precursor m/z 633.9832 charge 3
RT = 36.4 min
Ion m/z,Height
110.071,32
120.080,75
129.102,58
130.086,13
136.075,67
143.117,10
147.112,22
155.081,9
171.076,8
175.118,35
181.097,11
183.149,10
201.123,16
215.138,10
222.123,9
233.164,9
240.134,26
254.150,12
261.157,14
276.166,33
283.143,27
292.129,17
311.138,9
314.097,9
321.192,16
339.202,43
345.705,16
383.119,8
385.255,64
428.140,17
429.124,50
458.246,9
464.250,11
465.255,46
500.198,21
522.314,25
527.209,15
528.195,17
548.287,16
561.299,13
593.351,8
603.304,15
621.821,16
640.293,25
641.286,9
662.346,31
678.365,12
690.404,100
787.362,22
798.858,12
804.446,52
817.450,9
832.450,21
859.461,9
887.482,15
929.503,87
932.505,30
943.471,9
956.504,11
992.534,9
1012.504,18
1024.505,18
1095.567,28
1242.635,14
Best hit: QSDDVLFYQNPAHPLR [confident]
Molecular formula: C85H126N24O26; Calculated monoisotopic mass: 1898.9275 Da; Bonds covered: 10 of 15; Stretches of unproven order: Q1-V5, P14-L15
Peak labels:
110.071 → imm H
120.080 → imm F
136.075 → imm Y
175.118 → y1
233.164 → internal LF-CO
261.157 → internal LF
283.143 → internal FY-CO
292.129 → internal YQ
311.138 → internal FY
314.097 → b3-NH3
345.705 → y6^2+
385.255 → y3
428.140 → b4-H2O
429.124 → b4-NH3
458.246 → y8-NH3^2+
522.314 → y4
527.209 → b5-H2O
528.195 → b5-NH3
548.287 → y9^2+
593.351 → y5
621.821 → y10^2+
640.293 → b6-H2O
678.365 → y11^2+
690.404 → y6
787.362 → b7-H2O
804.446 → y7
932.505 → y8
1095.567 → y9
1242.635 → y10

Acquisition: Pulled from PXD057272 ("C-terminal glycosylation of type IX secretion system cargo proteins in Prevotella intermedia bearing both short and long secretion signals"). Material from Prevotella intermedia ATCC 25611 = DSM 20706 was analysed. Experimental condition: strain: ATCC 25611; medium: brain-heart infusion and tryptic soy broth with hemin, vitamin K and cysteine; time: 24 h growth. Protease: trypsin. Instrument for these spectra: Orbitrap Fusion Lumos.